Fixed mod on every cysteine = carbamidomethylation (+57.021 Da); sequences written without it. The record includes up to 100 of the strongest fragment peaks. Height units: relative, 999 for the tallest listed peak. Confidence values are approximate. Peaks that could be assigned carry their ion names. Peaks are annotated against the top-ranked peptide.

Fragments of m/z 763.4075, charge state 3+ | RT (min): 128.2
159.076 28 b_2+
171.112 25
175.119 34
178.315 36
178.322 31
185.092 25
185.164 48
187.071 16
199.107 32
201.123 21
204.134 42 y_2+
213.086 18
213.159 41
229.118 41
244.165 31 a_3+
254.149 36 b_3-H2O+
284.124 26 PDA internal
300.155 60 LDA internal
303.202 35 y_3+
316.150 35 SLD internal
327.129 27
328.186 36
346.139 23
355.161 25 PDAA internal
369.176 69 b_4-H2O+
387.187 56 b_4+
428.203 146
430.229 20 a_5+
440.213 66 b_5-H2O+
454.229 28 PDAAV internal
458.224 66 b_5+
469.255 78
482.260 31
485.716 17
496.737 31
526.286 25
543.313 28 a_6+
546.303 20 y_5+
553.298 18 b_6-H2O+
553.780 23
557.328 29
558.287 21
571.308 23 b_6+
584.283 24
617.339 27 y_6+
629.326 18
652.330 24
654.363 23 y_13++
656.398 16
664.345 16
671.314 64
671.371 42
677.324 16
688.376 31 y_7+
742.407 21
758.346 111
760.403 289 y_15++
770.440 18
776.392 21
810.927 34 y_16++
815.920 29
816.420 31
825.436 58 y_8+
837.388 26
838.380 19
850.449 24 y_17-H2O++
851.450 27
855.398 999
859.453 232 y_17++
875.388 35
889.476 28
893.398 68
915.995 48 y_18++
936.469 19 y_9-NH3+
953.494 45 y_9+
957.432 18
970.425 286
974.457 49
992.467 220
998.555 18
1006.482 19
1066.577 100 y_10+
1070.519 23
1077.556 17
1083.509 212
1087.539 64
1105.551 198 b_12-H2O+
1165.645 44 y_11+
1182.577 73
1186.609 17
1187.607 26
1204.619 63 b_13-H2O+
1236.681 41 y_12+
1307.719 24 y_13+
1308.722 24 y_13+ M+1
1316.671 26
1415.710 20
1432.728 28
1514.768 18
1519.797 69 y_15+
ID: ASLDALPTPDAAVLQHAAGWVGK
Confidence in the match: 99%
Also possible: none
PTMs: none
Chemical formula: C103H162N28O31
Calculated monoisotopic mass: 2287.1961 Da
Share of listed intensity explained: 37%
Cleavages seen: 17 of 22
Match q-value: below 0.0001
Precursor neutral mass: 2287.201 Da
Residues the ladder does not order: A1-S2, L3-D4, P9-D10, G19-W20, G22-K23
Probably mixed in: ESFANKTDVLVLDPSSDFFR (3+), giving y_1+ 175.119; y_3+ 469.255; y_4+ 584.283; y_5+ 671.314; b_6+ 677.324; y_6+ 758.346; y_7+ 855.398; b_8+ 893.398; y_8+ 970.425; b_9+ 992.467; y_9+ 1083.509; y_10+ 1182.577; b_13+ 1432.728

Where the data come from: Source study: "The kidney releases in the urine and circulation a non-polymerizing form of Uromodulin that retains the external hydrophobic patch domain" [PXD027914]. Sample details: organism: Homo sapiens; method: Orbitrap Fusion Lumos, trypsin digest, EThcD. The sample was digested using trypsin. The data were collected using HCD fragmentation.